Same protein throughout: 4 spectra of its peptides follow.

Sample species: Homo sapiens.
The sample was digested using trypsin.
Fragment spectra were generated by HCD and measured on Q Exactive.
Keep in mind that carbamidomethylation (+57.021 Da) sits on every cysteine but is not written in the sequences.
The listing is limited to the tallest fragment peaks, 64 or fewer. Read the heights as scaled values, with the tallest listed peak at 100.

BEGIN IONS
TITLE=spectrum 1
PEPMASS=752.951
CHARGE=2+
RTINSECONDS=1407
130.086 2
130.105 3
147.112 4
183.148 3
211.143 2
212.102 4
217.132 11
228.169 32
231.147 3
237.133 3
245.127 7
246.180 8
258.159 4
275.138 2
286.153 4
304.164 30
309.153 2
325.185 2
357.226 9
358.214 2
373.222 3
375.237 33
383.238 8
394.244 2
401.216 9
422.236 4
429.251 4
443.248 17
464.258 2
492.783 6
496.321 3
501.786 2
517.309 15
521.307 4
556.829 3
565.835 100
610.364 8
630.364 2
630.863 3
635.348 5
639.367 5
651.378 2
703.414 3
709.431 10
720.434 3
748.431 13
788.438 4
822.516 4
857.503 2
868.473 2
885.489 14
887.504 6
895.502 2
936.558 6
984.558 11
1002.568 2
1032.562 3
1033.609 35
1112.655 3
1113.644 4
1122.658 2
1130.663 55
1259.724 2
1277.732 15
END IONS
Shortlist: {"VKFPPNIVNIHVK": "99%"}
Marked peaks:
ion	m/z
y1-NH3	130.086
y1	147.112
b2-NH3	211.143
int. PN	212.102
int. FP-CO	217.132
b2	228.169
int. HV	237.133
int. FP	245.127
y2	246.180
int. PPN	309.153
int. PNI	325.185
b3-H2O	357.226
b3-NH3	358.214
int. KFP	373.222
b3	375.237
y3	383.238
int. PPNI	422.236
int. VNIH	464.258
y4	496.321
y9(2+)	517.309
int. PPNIV	521.307
y10(2+)	565.835
y5	610.364
b11(2+)	630.364
b11(2+) 13C	630.863
int. PPNIVN	635.348
y11(2+)	639.367
int. PNIVNI	651.378
y12(2+)	703.414
y6	709.431
y7	822.516
y8	936.558
y9	1033.609
y10-NH3	1113.644
b10	1122.658
y10	1130.663
b11	1259.724
y11	1277.732

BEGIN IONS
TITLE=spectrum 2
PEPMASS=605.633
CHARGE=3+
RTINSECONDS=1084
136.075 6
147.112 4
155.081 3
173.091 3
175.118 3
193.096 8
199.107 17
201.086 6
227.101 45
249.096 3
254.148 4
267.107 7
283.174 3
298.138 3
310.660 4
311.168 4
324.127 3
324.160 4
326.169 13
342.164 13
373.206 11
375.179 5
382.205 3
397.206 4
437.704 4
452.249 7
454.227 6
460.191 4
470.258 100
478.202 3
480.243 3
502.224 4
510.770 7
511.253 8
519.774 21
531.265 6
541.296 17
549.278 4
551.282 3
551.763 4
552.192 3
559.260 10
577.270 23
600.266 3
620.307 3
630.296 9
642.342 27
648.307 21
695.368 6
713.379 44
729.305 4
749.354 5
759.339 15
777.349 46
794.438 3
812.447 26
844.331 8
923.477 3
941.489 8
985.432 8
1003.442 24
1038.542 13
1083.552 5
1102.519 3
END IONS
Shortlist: {"EHGPGVAEPEVATAPPEK": "99%"}
Marked peaks:
ion	m/z
y1	147.112
int. GP	155.081
int. AT	173.091
int. EP-CO	199.107
int. AE	201.086
int. EP	227.101
b2-H2O	249.096
int. PGV	254.148
b2	267.107
int. AEP	298.138
int. GPGV	311.168
b3	324.127
int. PEV	326.169
y3	373.206
int. VAEP	397.206
b9(2+)	437.704
y4-H2O	452.249
int. PGVAE	454.227
b5-H2O	460.191
y4	470.258
b5	478.202
b10(2+)	502.224
y10-H2O(2+)	510.770
y10(2+)	519.774
y5	541.296
a6	549.278
int. PGVAEP	551.282
b11(2+)	551.763
b6-H2O	559.260
b6	577.270
a7	620.307
b7-H2O	630.296
y6	642.342
b7	648.307
y7-H2O	695.368
y7	713.379
a8	749.354
b8-H2O	759.339
b8	777.349
y8-H2O	794.438
y8	812.447
y9-H2O	923.477
y9	941.489
b10-H2O	985.432
b10	1003.442
y10	1038.542
b11	1102.519

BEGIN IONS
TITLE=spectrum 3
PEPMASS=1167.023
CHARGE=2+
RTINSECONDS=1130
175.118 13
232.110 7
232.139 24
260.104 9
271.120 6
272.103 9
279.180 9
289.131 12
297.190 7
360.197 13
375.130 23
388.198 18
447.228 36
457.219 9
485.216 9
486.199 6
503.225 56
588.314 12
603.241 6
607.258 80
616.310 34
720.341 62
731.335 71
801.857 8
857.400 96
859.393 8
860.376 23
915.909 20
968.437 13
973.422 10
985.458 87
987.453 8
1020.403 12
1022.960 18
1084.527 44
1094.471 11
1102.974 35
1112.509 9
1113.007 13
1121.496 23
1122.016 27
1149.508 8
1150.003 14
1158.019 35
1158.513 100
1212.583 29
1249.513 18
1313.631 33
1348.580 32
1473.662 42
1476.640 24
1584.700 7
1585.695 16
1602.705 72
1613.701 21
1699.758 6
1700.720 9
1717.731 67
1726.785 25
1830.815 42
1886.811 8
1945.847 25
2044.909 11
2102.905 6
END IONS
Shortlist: {"KCVDIDECTQVQHLCSQGR": "99%"}
Marked peaks:
ion	m/z
y1	175.118
int. CV-CO	232.110
y2	232.139
int. CV	260.104
b2-H2O	271.120
b2-NH3	272.103
b2	289.131
y3	360.197
int. CVD	375.130
b3	388.198
y4	447.228
b4-H2O	485.216
b4-NH3	486.199
b4	503.225
a5	588.314
y5	607.258
b5	616.310
y6	720.341
b6	731.335
y13(2+)	801.857
y7	857.400
b7	860.376
y15(2+)	915.909
y8-NH3	968.437
y16(2+)	973.422
y8	985.458
b8	1020.403
y17(2+)	1022.960
y9	1084.527
y18(2+)	1102.974
prec-H2O(2+)	1158.019
prec-NH3(2+)	1158.513
y10	1212.583
b10	1249.513
y11	1313.631
b11	1348.580
y12	1473.662
b12	1476.640
y13-H2O	1584.700
a13	1585.695
y13	1602.705
b13	1613.701
y14	1717.731
b14	1726.785
y15	1830.815
b15	1886.811
y16	1945.847
y17	2044.909

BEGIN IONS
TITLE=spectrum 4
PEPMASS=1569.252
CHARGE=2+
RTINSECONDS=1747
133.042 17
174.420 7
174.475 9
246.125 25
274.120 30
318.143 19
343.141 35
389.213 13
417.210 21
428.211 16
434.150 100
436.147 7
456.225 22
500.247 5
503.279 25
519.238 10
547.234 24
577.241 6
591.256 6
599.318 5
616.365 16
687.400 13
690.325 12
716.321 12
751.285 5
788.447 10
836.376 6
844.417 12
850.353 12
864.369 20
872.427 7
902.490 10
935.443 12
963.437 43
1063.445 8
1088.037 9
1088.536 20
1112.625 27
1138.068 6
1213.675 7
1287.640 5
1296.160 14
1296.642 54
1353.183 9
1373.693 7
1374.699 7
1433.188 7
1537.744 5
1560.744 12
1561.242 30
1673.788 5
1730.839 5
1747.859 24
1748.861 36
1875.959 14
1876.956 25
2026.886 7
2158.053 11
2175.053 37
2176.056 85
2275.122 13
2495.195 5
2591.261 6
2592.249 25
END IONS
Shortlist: {"CLCLPGYVPSDKPNYCTPLNTALNLEK": "99%"}
Marked peaks:
ion	m/z
a1	133.042
a2	246.125
b2	274.120
int. PGY	318.143
int. PGYV	417.210
int. PSDK	428.211
b3	434.150
y4	503.279
a4	519.238
b4	547.234
y5	616.365
y6	687.400
y7	788.447
a7	836.376
b7	864.369
y8	902.490
a8	935.443
b8	963.437
y19(2+)	1088.037
y19(2+) 13C	1088.536
y10	1112.625
y11	1213.675
y12	1373.693
y12 13C	1374.699
prec-NH3(2+)	1560.744
prec-NH3(2+) 13C	1561.242
y15-NH3	1730.839
y15	1747.859
y15 13C	1748.861
y16	1875.959
y16 13C	1876.956
y19-NH3	2158.053
y19	2175.053
y19 13C	2176.056
y23	2591.261

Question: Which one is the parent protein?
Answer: Latent-transforming growth factor beta-binding protein 1 (LTBP1, Q14766).